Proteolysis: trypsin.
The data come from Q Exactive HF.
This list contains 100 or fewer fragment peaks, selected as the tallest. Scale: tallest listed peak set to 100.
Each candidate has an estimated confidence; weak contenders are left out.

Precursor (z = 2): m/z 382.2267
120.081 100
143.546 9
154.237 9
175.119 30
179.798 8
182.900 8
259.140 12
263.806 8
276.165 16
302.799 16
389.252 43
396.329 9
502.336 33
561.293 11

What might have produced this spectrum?
GGFLITR
Probability: 98%

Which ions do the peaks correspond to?
175.12	y1
276.17	y2
389.25	y3
502.34	y4
259.14	y2-NH3
120.08	Imm-F